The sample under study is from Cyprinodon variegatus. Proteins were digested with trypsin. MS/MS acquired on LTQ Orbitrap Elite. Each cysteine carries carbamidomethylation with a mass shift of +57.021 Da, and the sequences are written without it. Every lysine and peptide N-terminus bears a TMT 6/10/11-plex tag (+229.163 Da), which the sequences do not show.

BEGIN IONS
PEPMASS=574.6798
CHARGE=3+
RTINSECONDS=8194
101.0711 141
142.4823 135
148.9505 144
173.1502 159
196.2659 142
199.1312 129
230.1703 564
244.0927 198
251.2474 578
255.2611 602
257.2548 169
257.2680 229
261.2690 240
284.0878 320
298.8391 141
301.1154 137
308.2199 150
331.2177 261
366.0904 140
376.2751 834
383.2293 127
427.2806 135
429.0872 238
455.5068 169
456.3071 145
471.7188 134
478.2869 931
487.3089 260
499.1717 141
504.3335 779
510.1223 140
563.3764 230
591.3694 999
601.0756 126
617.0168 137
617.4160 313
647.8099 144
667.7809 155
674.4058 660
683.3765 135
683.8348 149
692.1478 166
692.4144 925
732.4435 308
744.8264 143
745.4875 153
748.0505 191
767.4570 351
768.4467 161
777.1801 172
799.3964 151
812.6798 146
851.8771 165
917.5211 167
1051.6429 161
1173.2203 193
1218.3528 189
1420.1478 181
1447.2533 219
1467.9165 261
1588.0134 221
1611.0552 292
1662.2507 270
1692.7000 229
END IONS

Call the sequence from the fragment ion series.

The precursor, m/z 574.6798 with charge state 3+, has neutral mass 1721.018 Da.

y series from the C-terminal end, starting value H2O + H+ (19.018):
y1 376.2751: +357.2573 = K(+229.16)
y2 504.3335: +128.0584 = Q
y3 617.4160: +113.0825 = L/I
y4 732.4435: +115.0275 = D
y6 917.5211: +185.0776 = tentatively A + N, or G + Q, order unknown
Last y -> MH+ (whole peptide): 804.50 = unidentified residues

The b series is read from the N-terminus and starts from a proton (1.007):
b1 331.2177: +330.2104 = T with the terminal +229.16
b2 478.2869: +147.0692 = F
b3 591.3694: +113.0825 = L/I
b4 692.4144: +101.0450 = T

Given the precursor mass, the b ion at 692.4144 and the y ion at 917.5211 break bonds that are 113.10 apart: L/I

From these steps alone: TFLTL{185.0776}DLQK. Any L could be I.

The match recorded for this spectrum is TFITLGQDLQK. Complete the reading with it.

185.0776 = GQ (calculated 185.080)
Total: 1721.013 Da calculated, 1721.018 Da from the precursor.

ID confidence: secure
Annotated peaks: y1 at 376.2751, y2 at 504.3335, y3 at 617.4160, y4 at 732.4435, y6 at 917.5211, b1 at 331.2177, b2 at 478.2869, b3 at 591.3694, b4 at 692.4144, y2-NH3 at 487.3089, b4-H2O at 674.4058, a3 at 563.3764, internal-GQD at 301.1154, Q immonium at 101.0711, whole tag at 230.1703